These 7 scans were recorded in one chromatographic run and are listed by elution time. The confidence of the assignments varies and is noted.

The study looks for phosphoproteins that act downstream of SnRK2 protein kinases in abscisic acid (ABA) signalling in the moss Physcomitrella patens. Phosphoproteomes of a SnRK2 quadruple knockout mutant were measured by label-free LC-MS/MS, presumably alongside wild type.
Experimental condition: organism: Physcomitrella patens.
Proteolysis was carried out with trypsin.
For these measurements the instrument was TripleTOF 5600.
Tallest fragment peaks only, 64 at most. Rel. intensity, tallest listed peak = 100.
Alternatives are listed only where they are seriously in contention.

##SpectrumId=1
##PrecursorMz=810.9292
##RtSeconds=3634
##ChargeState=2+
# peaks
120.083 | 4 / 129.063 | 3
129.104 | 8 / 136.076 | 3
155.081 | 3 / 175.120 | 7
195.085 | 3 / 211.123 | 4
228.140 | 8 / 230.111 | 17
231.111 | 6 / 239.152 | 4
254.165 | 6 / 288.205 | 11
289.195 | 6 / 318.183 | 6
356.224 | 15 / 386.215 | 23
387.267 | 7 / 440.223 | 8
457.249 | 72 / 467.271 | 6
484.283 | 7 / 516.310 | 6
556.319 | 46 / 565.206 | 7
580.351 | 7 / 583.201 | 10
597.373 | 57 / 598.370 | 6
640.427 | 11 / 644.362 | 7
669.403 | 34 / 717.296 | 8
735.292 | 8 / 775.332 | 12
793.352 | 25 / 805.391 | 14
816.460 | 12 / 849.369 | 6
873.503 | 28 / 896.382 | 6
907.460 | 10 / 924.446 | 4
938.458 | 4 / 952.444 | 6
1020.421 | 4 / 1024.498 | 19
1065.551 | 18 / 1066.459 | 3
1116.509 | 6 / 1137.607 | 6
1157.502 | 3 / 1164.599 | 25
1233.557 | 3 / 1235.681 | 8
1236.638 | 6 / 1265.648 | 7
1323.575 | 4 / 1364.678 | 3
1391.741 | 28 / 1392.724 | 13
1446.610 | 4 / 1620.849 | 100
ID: KQVQIC(triox)GFLVARPN
Conf.: 90%
Marked peaks:
230.111,y2
386.215,y3
457.249,y4
556.319,y5
669.403,y6
816.460,y7
873.503,y8
1024.498,y9
1265.648,y11
1364.678,y12
356.224,b3
484.283,b4
597.373,b5
805.391,b7
952.444,b8
1065.551,b9
1164.599,b10
1391.741,b12
440.223,y4-NH3
239.152,b2-H2O
580.351,b5-NH3
1620.849,prec
318.183,internal GFL
120.083,Imm-F

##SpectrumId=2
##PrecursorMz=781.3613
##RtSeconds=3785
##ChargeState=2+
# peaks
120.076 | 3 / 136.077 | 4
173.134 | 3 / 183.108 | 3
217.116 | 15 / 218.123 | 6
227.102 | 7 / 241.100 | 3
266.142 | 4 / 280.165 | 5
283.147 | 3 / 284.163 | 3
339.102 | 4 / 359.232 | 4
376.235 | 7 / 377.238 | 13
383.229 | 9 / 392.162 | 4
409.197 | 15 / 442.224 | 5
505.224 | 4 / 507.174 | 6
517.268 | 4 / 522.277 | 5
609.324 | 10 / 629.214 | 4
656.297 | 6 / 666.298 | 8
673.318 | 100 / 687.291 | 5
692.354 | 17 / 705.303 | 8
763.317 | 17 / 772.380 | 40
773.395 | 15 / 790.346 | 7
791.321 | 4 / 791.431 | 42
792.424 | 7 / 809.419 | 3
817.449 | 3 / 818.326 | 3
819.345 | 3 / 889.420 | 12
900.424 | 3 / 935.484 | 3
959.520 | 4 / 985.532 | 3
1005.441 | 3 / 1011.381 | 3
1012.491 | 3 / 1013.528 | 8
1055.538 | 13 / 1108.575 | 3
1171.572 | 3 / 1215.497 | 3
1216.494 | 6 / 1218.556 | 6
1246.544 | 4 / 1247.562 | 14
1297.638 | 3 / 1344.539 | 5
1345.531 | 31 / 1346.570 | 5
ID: S(ph)LPEPSVVPANGSLD
Conf.: 80%
Marked peaks:
505.224,y5
673.318,y7
772.380,y8
1055.538,y11
790.346,b7
889.420,b8
656.297,y7-NH3
280.165,b3-H3PO4
692.354,b7-H3PO4
791.431,b8-H3PO4
959.520,b10-H3PO4
227.102,internal PE
284.163,internal PSV
383.229,internal PSVV
609.324,internal PEPSVV

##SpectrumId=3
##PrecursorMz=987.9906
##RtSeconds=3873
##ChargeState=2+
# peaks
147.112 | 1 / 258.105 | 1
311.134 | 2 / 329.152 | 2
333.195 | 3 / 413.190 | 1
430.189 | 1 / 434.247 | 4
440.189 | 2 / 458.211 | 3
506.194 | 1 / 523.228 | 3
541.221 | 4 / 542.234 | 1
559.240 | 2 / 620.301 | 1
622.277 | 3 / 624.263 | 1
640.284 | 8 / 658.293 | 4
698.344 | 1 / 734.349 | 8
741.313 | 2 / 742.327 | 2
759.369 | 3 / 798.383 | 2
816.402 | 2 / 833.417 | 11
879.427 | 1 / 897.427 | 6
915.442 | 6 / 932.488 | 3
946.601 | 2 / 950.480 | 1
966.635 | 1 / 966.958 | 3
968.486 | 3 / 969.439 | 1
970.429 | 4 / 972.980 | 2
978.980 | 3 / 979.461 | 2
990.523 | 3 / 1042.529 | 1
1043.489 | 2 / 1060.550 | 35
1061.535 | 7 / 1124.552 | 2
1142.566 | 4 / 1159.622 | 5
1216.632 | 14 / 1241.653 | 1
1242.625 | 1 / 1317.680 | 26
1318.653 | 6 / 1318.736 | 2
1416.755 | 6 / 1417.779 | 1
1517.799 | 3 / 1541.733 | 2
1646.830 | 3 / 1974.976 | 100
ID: EAQETVTGVAGVVNDATWK
Conf.: 99%
Marked peaks:
147.112,y1
333.195,y2
434.247,y3
620.301,y5
734.349,y6
833.417,y7
932.488,y8
1060.550,y10
1159.622,y11
1216.632,y12
1317.680,y13
1416.755,y14
1517.799,y15
1646.830,y16
559.240,b5
658.293,b6
915.442,b9
1043.489,b11
1142.566,b12
1241.653,b13
1541.733,b16
816.402,y7-NH3
1042.529,y10-H2O
879.427,y17-NH3++
311.134,b3-H2O
541.221,b5-H2O
640.284,b6-H2O
742.327,b7-NH3
897.427,b9-H2O
968.486,b10-H2O
969.439,b10-NH3
1124.552,b12-H2O
978.980,prec-H2O++
979.461,prec-NH3++
1974.976,prec

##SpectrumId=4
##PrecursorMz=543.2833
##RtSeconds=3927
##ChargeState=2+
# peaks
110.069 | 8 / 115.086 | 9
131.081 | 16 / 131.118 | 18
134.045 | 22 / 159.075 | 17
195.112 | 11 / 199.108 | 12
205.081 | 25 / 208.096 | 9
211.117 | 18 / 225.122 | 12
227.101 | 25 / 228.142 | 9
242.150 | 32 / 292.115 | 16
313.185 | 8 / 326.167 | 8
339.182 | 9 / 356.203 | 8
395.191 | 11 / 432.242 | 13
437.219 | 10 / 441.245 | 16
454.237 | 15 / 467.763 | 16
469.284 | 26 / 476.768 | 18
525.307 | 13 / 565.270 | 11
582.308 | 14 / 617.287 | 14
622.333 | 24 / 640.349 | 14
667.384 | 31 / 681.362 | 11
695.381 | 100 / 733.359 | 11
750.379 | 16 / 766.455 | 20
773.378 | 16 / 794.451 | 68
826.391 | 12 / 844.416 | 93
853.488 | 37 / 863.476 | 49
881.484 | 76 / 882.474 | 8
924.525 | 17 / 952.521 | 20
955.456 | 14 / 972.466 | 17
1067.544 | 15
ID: LQARPEVSAD
Conf.: 99%
Marked peaks:
134.045,y1
205.081,y2
292.115,y3
617.287,y6
773.378,y7
844.416,y8
972.466,y9
242.150,b2
313.185,b3
469.284,b4
695.381,b6
794.451,b7
881.484,b8
441.245,b8++
952.521,b9
476.768,b9++
826.391,y8-H2O
955.456,y9-NH3
225.122,b2-NH3
863.476,b8-H2O
432.242,b8-H2O++
467.763,b9-H2O++
667.384,a6
766.455,a7
853.488,a8
924.525,a9
131.081,internal SA-CO
159.075,internal SA
199.108,internal PE-CO
227.101,internal PE
356.203,internal QAR
454.237,internal ARPE

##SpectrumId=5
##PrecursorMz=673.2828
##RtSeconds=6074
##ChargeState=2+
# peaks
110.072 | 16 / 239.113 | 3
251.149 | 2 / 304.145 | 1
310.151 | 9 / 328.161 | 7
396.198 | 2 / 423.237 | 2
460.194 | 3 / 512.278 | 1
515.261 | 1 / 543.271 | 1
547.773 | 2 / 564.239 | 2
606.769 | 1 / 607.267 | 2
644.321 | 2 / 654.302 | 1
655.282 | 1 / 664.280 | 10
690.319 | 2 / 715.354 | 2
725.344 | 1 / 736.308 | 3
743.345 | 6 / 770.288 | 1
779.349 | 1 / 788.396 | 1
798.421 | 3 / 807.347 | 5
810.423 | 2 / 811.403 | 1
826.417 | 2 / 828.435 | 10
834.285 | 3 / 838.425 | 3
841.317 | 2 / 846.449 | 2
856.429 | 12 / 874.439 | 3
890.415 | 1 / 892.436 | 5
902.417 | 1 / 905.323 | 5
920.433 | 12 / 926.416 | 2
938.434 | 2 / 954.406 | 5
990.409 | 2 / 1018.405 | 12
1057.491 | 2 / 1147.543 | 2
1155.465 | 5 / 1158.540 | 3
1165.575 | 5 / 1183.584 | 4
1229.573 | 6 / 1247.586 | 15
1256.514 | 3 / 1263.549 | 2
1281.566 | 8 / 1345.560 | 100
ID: RM(ox)SS(ph)FEALHTA
Conf.: 50%
Other candidates: RM(ox)S(ph)SFEALHTA, 45%
Marked peaks (best match):
328.161,y3
512.278,y5
788.396,y7
304.145,b2
834.285,b6
905.323,b7
1018.405,b8
1155.465,b9
1256.514,b10
310.151,y3-H2O
423.237,y4-H2O
460.194,b4-H3PO4
607.267,b5-H3PO4
736.308,b6-H3PO4
770.288,b6-CH4SO
807.347,b7-H3PO4
920.433,b8-H3PO4
954.406,b8-CH4SO
1057.491,b9-H3PO4
1158.540,b10-H3PO4
990.409,a8
664.280,prec-H2O++
1345.560,prec
110.072,Imm-H

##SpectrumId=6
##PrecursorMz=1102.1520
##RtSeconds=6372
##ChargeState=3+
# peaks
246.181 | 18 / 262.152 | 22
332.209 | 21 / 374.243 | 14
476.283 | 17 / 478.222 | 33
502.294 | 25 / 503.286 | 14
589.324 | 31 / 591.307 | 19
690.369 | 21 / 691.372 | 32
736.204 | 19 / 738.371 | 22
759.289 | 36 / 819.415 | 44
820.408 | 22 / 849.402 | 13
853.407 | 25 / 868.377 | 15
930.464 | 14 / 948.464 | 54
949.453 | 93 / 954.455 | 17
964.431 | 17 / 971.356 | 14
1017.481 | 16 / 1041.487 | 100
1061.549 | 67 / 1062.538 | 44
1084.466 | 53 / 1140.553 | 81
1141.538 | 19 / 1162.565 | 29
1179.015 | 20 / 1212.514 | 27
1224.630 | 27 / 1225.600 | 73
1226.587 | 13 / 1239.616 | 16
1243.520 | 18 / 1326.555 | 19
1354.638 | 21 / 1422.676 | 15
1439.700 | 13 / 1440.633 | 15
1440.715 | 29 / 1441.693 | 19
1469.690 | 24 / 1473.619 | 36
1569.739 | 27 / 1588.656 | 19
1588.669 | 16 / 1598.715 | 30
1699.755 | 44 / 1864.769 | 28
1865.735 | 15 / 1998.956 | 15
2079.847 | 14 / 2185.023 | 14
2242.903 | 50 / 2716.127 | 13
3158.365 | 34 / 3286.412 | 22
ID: DNDEERPDLQNFDFESQYLEETSQQVK selected as M+1
Conf.: 40%
Other candidates: DNDEERPDLQNFDFESQ(deam)YLEETSQQVK, 20%
Marked peaks (best match):
246.181,y2
374.243,y3
502.294,y4
589.324,y5
690.369,y6
819.415,y7
948.464,y8
1061.549,y9
1224.630,y10
1439.700,y12
759.289,b6
971.356,b8
1084.466,b9
1212.514,b10
1326.555,b11
1473.619,b12
1588.656,b13
868.377,b14++
1864.769,b15
2079.847,b17
2242.903,b18
930.464,y8-H2O
1422.676,y12-NH3
849.402,y14-H2O++
691.372,y6 iso1
1440.715,y12 iso1

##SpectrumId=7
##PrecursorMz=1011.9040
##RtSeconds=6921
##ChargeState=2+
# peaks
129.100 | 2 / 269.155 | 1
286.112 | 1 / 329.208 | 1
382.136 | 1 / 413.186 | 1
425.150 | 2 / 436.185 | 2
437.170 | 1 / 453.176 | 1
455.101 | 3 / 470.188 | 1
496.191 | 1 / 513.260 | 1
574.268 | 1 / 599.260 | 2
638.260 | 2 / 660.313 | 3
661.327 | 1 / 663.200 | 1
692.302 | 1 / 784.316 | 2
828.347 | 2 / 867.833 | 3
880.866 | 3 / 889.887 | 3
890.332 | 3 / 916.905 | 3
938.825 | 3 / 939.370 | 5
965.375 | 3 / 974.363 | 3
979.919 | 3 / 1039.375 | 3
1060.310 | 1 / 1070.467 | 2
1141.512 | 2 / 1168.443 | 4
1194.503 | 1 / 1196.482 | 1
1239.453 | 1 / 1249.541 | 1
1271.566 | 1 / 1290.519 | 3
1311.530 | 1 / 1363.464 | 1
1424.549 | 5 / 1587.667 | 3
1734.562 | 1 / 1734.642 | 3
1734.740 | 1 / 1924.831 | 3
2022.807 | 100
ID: SKLDSES(ph)PDEAANYM(ox)AAAG
Conf.: 85%
Marked peaks:
436.185,y5
599.260,y6
784.316,y8
1196.482,y12
1363.464,y13
660.313,b6
1039.375,b9
1168.443,b10
1239.453,b11
1424.549,b13
1734.642,b15
867.833,b15++
974.363,b18++
513.260,b5-H2O
1070.467,b10-H3PO4
1141.512,b11-H3PO4
889.887,b17-H3PO4++
965.375,b18-H2O++